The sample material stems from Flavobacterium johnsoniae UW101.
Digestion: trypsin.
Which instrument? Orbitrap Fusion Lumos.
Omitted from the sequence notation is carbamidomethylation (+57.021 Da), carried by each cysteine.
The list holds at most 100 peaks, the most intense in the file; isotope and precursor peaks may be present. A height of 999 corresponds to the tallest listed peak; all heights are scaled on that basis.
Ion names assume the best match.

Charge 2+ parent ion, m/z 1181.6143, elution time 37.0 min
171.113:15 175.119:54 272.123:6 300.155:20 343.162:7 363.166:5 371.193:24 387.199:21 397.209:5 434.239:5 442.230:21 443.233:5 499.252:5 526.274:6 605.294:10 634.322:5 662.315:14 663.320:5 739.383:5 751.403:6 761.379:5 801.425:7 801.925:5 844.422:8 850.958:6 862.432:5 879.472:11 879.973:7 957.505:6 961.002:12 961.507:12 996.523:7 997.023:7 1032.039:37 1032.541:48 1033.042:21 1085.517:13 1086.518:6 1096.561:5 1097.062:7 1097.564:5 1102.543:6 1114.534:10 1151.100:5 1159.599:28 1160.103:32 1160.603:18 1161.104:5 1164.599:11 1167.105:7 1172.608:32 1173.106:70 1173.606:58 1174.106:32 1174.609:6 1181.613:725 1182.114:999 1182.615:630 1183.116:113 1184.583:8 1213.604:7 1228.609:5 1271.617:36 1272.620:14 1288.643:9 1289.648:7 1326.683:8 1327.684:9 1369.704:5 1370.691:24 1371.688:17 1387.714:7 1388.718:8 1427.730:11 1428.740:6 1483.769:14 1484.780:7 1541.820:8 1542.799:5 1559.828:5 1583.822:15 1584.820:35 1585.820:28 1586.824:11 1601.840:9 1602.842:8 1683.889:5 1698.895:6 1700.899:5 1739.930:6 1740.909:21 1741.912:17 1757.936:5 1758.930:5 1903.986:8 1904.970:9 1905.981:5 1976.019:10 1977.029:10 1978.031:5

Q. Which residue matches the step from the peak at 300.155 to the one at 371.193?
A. The gap equals 71.038 and corresponds to alanine (A), which has a residue mass of 71.037.

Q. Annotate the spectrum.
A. 175.12 is y1 +R, 387.20 is y3 +PD, 1102.54 is y9, 1288.64 is y11 +SV, 1387.71 is y12 +V, 1601.84 is y14 +TI, 801.43 is y14++, 1700.90 is y15 +V, 850.96 is y15++, 1757.94 is y16 +G, 879.47 is y16++, 961.00 is y17++ +Y, 996.52 is y18++ +A, 1032.04 is y19++ +A, 1096.56 is y20++ +E, 171.11 is b2 +AV, 300.16 is b3 +E, 371.19 is b4 +A, 442.23 is b5 +A, 605.29 is b6 +Y, 662.32 is b7 +G, 761.38 is b8 +V, 862.43 is b9 +T, 1976.02 is b19, 526.27 is y4-NH3, 739.38 is y6-NH3, 1085.52 is y9-NH3, 1184.58 is y10-NH3, 1271.62 is y11-NH3, 1369.70 is y12-H2O, 1370.69 is y12-NH3, 1483.77 is y13-NH3, 1583.82 is y14-H2O, 1584.82 is y14-NH3, 1683.89 is y15-NH3, 1739.93 is y16-H2O, 1740.91 is y16-NH3, 1903.99 is y17-NH3, 844.42 is b9-H2O, 957.51 is b10-H2O, 634.32 is a7, 1172.61 is prec-H2O++, 1173.11 is prec-NH3++, 1181.61 is prec++, 272.12 is internal EAA, 363.17 is internal AAYG, 443.23 is b5 isotope, 663.32 is b7 isotope, 801.93 is y14++ isotope, 879.97 is y16++ isotope, 961.51 is y17++ isotope, 997.02 is y18++ isotope, 1032.54 is y19++ isotope, 1033.04 is y19++ 2nd isotope, 1086.52 is y9-NH3 isotope, 1097.06 is y20++ isotope, 1097.56 is y20++ 2nd isotope, 1173.61 is prec-NH3++ isotope, 1174.11 is prec-NH3++ 2nd isotope, 1174.61 is prec-NH3++ 3rd isotope, 1182.11 is prec++ isotope, 1182.62 is prec++ 2nd isotope, 1183.12 is prec++ 3rd isotope, 1272.62 is y11-NH3 isotope, 1289.65 is y11 isotope, 1371.69 is y12-NH3 isotope, 1388.72 is y12 isotope, 1484.78 is y13-NH3 isotope, 1585.82 is y14-NH3 isotope, 1586.82 is y14-NH3 2nd isotope, 1602.84 is y14 isotope, 1741.91 is y16-NH3 isotope, 1758.93 is y16 isotope, 1977.03 is b19 isotope, 1978.03 is b19 2nd isotope

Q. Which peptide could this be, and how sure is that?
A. AVEAAYGVTIVSVNTMNVRPDR
Est. probability: 0.99